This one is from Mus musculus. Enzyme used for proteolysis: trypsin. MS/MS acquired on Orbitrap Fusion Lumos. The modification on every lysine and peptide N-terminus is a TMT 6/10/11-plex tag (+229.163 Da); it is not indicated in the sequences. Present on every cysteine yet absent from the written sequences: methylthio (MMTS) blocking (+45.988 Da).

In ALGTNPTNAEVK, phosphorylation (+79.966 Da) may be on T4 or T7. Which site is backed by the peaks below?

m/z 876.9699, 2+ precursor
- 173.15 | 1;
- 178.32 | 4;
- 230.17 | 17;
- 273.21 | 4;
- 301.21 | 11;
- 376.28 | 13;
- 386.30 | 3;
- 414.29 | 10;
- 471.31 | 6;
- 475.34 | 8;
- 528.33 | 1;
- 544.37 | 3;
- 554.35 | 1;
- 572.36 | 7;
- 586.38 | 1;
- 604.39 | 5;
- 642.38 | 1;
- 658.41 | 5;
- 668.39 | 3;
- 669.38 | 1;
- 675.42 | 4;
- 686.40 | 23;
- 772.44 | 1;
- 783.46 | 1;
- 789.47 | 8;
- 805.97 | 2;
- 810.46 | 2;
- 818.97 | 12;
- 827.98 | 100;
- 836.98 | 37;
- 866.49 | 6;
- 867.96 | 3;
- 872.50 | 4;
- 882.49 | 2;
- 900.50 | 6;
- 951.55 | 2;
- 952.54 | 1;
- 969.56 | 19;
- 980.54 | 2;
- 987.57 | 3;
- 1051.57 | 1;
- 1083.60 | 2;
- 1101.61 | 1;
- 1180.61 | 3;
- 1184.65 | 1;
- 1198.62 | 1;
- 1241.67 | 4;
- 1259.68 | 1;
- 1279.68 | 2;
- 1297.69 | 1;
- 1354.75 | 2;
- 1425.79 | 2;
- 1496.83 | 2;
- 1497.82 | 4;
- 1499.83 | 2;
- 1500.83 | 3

ALGTNPT(+79.97)NAEVK, with T7 as the site. T7 accounts for b4 at 572.36, b5 at 686.40 and b6 at 783.46, which T4 cannot do.

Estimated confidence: very high
Fragment assignments: 230.17 is cleaved tag | 273.21 is a1 | 301.21 is b1 | 376.28 is y1 | 386.30 is a2 | 414.29 is b2 | 471.31 is b3 | 475.34 is y2 | 544.37 is a4 | 554.35 is b4-H2O | 572.36 is b4 | 586.38 is y3-H2O | 604.39 is y3 | 658.41 is a5 | 668.39 is b5-H2O | 669.38 is b5-NH3 | 675.42 is y4 | 686.40 is b5 | 772.44 is y5-NH3 | 783.46 is b6 | 789.47 is y5 | 827.98 is p-H3PO4^2 | 866.49 is b7-H3PO4 | 867.96 is p-H2O^2 | 872.50 is y6-H3PO4 | 969.56 is y7-H3PO4 | 980.54 is b8-H3PO4 | 1051.57 is b9-H3PO4 | 1083.60 is y8-H3PO4 | 1180.61 is b10-H3PO4 | 1184.65 is y9-H3PO4 | 1241.67 is y10-H3PO4 | 1279.68 is b11-H3PO4 | 1354.75 is y11-H3PO4